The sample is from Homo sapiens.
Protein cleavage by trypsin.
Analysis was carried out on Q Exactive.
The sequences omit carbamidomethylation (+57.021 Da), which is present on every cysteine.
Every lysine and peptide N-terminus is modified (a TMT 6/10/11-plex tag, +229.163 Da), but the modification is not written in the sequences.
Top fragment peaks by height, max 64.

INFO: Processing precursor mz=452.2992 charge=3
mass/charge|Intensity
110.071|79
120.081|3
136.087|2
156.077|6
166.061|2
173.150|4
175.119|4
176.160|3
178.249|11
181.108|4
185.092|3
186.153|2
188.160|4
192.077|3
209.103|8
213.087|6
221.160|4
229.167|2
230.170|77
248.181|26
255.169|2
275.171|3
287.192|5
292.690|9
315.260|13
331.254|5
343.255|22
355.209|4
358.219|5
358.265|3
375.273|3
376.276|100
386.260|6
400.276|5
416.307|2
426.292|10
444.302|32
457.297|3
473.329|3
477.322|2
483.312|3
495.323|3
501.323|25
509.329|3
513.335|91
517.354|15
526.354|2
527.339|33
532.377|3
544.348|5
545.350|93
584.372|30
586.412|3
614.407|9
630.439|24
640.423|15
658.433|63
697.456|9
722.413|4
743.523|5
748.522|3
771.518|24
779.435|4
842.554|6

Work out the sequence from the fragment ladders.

For precursor m/z 452.2992 and charge 3+: neutral mass 1353.876 Da.

Reading from the C-terminal end, the y series starts at water plus a proton (19.018):
y1 376.276: +357.258 = K(+229.16)
y2 513.335: +137.059 = H
y3 584.372: +71.037 = A
y4 697.456: +113.084 = L/I
Last y ion to whole peptide (MH+): 657.43 = an unresolved gap

Reading the b ions from the N-terminus, with a proton (1.007) as the start:
b1 343.255: +342.248 = L/I with the terminal +229.16
b2 444.302: +101.047 = T
b3 545.350: +101.048 = T
b4 658.433: +113.083 = L/I
b5 771.518: +113.085 = L/I
b6 842.554: +71.036 = A
Last b ion to MH+ minus water: 494.32 = possibly H + K(+229.16)

Assigned peptide LTTLLAHK, theoretical mass 1353.875 Da. The steps do not tell L from I, so the letters chosen there are not shown by the ladders.

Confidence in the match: confident
Explained peaks: 110.07 immonium H; 181.11 internal AH-CO; 209.10 internal AH; 230.17 tag ion; 292.69 y(3)++; 315.26 a(1); 343.26 b(1); 358.27 y(1)-H2O; 376.28 y(1); 416.31 a(2); 426.29 b(2)-H2O; 444.30 b(2); 495.32 y(2)-H2O; 513.34 y(2); 517.35 a(3); 527.34 b(3)-H2O; 545.35 b(3); 584.37 y(3); 630.44 a(4); 640.42 b(4)-H2O; 658.43 b(4); 697.46 y(4); 743.52 a(5); 771.52 b(5); 842.55 b(6)